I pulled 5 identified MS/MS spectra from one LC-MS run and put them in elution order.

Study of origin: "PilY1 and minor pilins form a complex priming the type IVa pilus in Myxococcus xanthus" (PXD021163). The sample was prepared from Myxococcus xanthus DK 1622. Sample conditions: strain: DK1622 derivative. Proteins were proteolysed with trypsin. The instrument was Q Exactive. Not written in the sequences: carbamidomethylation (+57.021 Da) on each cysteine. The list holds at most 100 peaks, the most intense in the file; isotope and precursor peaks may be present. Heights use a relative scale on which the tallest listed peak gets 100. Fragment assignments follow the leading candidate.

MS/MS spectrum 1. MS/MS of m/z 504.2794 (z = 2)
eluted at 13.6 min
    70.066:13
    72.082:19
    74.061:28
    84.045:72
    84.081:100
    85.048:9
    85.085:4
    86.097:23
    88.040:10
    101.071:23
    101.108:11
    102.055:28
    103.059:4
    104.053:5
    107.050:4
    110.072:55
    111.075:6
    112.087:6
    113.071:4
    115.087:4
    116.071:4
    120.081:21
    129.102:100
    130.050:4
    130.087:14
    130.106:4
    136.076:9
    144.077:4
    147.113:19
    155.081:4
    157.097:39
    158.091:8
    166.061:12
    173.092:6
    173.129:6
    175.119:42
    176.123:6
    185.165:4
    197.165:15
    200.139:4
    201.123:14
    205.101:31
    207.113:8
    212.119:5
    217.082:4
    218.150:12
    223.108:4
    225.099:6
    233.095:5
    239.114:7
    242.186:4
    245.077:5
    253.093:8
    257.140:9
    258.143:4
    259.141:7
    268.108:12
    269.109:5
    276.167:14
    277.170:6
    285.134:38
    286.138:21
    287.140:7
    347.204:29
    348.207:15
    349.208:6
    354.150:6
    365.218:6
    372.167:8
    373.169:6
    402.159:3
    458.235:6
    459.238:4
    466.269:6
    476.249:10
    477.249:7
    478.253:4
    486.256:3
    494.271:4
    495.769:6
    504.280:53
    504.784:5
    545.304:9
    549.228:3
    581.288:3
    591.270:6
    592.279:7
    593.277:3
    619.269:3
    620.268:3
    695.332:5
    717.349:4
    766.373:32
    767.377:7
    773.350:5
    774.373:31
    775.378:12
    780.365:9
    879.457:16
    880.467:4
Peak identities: 74.061: Imm-T; 84.081: Imm-K-17; 85.085: Imm-K-17 iso1; 86.097: Imm-L/I; 88.040: Imm-D; 101.108: a1; 120.081: Imm-F; 129.102: y1-18; 130.087: y1-17; 130.106: y1-18 iso1; 147.113: y1; 200.139: y2-18; 201.123: y2-17; 218.150: y2; 242.186: b2; 365.218: y3; 466.269: y4; 495.769: prec-17^2; 504.280: prec^2; 504.784: prec^2 iso1; 581.288: y5; 695.332: y6; 766.373: y7; 767.377: y7 iso1; 879.457: y8; 880.467: y8 iso1
Candidate peptides:
* KIANDTFAK, 99%
Apparently also in the isolation window: FHSYTAQTHDTQDEATR [z=4] - 175.119: y1; 276.167: y2; 285.134: b2; 347.204: y3; 372.167: b3; 476.249: y4; 591.270: y5

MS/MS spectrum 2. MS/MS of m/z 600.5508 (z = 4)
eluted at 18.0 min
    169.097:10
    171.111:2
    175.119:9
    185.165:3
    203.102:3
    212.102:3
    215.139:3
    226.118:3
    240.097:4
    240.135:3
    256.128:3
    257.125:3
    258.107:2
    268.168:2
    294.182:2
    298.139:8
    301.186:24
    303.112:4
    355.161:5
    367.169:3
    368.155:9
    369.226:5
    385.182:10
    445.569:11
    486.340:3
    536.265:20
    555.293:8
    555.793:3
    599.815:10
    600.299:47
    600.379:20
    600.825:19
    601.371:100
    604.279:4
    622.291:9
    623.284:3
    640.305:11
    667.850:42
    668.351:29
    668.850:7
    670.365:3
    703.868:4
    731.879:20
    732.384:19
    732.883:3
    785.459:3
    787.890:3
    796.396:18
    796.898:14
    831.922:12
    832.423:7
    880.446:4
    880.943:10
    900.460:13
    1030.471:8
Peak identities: 169.097: int PA; 175.119: y1; 226.118: int QP; 240.097: b2-17; 256.128: int PGT; 257.125: b2; 258.107: int QE; 298.139: int PAE; 355.161: int PAEG; 367.169: b3-18; 368.155: b3-17; 369.226: y3; 385.182: b3; 445.569: y11^3; 555.293: y9^2; 555.793: y9^2 iso1; 622.291: b6-18; 623.284: b6-17; 640.305: b6; 667.850: y11^2; 668.351: y11^2 iso1; 668.850: y11^2 iso2; 731.879: y13^2; 732.384: y13^2 iso1; 732.883: y13^2 iso2; 787.890: y14-17^2; 796.396: y14^2; 796.898: y14^2 iso1; 831.922: y15^2; 832.423: y15^2 iso1; 880.446: y16^2
Candidate peptides:
* QQQPGTPAEGAPQQEQAQRPPR, 90%

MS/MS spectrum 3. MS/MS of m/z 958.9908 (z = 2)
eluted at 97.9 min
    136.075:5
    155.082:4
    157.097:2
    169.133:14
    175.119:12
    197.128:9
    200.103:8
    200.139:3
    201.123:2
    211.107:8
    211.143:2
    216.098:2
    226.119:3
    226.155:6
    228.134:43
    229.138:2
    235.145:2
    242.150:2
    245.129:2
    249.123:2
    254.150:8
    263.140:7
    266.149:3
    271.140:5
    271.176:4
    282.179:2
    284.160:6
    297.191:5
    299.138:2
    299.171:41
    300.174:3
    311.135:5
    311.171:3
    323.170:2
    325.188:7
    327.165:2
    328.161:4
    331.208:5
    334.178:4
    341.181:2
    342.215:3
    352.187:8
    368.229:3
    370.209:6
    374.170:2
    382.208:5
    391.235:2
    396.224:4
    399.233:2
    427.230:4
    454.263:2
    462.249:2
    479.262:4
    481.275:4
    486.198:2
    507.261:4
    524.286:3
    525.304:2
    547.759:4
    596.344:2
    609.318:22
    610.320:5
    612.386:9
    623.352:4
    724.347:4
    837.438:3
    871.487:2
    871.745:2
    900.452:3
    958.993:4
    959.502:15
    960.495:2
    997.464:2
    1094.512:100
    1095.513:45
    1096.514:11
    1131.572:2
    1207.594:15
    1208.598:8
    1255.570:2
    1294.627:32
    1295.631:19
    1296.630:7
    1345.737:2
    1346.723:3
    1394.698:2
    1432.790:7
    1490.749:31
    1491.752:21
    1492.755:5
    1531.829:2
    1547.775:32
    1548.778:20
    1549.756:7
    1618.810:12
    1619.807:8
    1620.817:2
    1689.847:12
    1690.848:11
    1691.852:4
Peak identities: 155.082: int GP; 157.097: int GV; 169.133: int PV-28; 175.119: y1; 197.128: int PV; 200.103: int QA; 200.139: a2; 201.123: int SL; 211.107: b2-17; 211.143: int LP; 226.119: int AGP; 228.134: b2; 229.138: b2 iso1; 254.150: int GPV; 266.149: int PVS-18; 271.140: int QAA; 271.176: a3; 284.160: int PVS; 299.171: b3; 300.174: b3 iso1; 325.188: int AGPV; 328.161: int QAAG; 331.208: y3; 341.181: int GPVS; 342.215: a4; 370.209: b4; 399.233: a5; 427.230: b5; 462.249: y4; 507.261: b6-17; 524.286: b6; 547.759: y9^2; 609.318: y5; 610.320: y5 iso1; 623.352: b7; 724.347: y6; 837.438: y7; 900.452: y17-18^2; 958.993: prec^2; 997.464: y8; 1094.512: y9; 1095.513: y9 iso1; 1096.514: y9 iso2; 1207.594: y10; 1208.598: y10 iso1; 1294.627: y11; 1295.631: y11 iso1; 1296.630: y11 iso2; 1490.749: y13; 1491.752: y13 iso1; 1492.755: y13 iso2; 1547.775: y14; 1548.778: y14 iso1; 1618.810: y15; 1619.807: y15 iso1; 1620.817: y15 iso2; 1689.847: y16; 1690.848: y16 iso1; 1691.852: y16 iso2
Candidate peptides:
* VQAAGPVSLPCLDFMGVR, 99%

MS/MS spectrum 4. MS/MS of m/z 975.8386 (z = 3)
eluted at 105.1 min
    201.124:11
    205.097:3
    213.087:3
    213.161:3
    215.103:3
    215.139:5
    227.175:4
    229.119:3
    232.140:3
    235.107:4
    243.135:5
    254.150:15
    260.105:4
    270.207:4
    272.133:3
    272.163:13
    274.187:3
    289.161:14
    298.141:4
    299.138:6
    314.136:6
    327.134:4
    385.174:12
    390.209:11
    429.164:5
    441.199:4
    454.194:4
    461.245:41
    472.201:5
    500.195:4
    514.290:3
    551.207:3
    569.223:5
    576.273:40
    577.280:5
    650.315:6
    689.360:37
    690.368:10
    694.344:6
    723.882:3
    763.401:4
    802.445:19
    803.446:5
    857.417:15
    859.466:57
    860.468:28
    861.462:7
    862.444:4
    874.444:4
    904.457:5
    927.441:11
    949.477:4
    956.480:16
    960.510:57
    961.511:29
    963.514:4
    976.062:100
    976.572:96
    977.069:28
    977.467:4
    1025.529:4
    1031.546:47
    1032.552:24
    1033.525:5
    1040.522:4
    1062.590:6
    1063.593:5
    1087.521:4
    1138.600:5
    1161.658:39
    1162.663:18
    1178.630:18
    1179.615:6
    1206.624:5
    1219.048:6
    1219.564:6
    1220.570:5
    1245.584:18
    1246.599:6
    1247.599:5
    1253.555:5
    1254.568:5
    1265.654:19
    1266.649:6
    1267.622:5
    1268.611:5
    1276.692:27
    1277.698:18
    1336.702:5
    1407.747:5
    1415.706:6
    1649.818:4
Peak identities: 201.124: int SL; 213.087: int DP; 215.103: int VD; 215.139: int LE-28; 227.175: int LL; 229.119: int LD; 232.140: y2; 235.107: int SF; 243.135: int LE; 254.150: b3-18; 272.133: y3-17; 272.163: b3; 289.161: y3; 314.136: int DPT; 385.174: int PTDA; 390.209: y4; 429.164: int DPTD; 461.245: y5; 472.201: int PTDAS; 514.290: b5; 576.273: y6; 577.280: y6 iso1; 689.360: y7; 690.368: y7 iso1; 802.445: y8; 803.446: y8 iso1; 859.466: y9; 860.468: y9 iso1; 874.444: b18^2; 960.510: y10; 961.511: y10 iso1; 963.514: b10; 1031.546: y11; 1032.552: y11 iso1; 1062.590: b11; 1063.593: b11 iso1; 1161.658: b12; 1162.663: b12 iso1; 1178.630: y12; 1206.624: y25^2; 1265.654: y13; 1266.649: y13 iso1; 1276.692: b13; 1277.698: b13 iso1; 1336.702: y14; 1649.818: y17
Candidate peptides:
* ASLLELGAAHVVDPTDASFATGLLDATGGR, 99%

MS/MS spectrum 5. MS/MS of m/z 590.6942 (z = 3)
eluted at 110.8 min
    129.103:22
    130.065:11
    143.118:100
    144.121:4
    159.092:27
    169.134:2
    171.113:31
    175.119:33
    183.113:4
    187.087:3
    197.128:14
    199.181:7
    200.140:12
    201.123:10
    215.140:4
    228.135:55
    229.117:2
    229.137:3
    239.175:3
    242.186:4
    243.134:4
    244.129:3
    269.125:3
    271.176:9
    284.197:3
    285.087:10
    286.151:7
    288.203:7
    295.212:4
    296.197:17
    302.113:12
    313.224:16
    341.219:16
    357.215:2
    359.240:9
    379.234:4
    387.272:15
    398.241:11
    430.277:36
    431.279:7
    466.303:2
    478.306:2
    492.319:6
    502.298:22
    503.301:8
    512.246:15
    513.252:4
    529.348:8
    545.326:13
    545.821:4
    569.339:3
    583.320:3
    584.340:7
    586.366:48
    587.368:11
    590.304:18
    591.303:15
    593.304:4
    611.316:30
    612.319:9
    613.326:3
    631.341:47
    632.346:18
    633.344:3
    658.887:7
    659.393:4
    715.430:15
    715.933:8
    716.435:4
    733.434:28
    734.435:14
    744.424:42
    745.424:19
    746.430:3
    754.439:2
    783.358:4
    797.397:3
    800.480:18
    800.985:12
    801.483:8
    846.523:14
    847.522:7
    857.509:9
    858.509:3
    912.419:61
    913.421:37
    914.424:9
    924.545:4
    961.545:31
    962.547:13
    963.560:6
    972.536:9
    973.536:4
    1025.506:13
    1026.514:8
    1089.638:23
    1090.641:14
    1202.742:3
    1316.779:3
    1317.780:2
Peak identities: 143.118: a2; 144.121: a2 iso1; 171.113: b2; 175.119: y1; 200.140: a3; 201.123: int DL-28; 228.135: b3; 229.117: int DL; 229.137: b3 iso1; 242.186: int IK; 244.129: int KD; 271.176: y2-17; 284.197: int LGI; 288.203: y2; 313.224: a4; 341.219: b4; 357.215: int IKD; 359.240: y3; 398.241: int GIIN; 430.277: y4; 431.279: y4 iso1; 529.348: y5; 545.326: y10^2; 569.339: y6-17; 584.340: b11-17^2; 586.366: y6; 587.368: y6 iso1; 658.887: y12^2; 659.393: y12^2 iso1; 715.430: y13^2; 715.933: y13^2 iso1; 716.435: y13^2 iso2; 733.434: y7; 734.435: y7 iso1; 800.480: y15^2; 800.985: y15^2 iso1; 801.483: y15^2 iso2; 846.523: y8; 847.522: y8 iso1; 924.545: b9; 961.545: y9; 962.547: y9 iso1; 1089.638: y10; 1090.641: y10 iso1; 1316.779: y12; 1317.780: y12 iso1
Candidate peptides:
* GLGIINIKDLFGVAAIR, 99%
Apparently also in the isolation window: ERPEVWDILEDVIR [z=3] - 286.151: b2; 387.272: y3; 502.298: y4; 512.246: b4; 611.316: b5; 631.341: y5; 744.424: y6; 797.397: b6; 857.509: y7; 912.419: b7; 972.536: y8; 1025.506: b8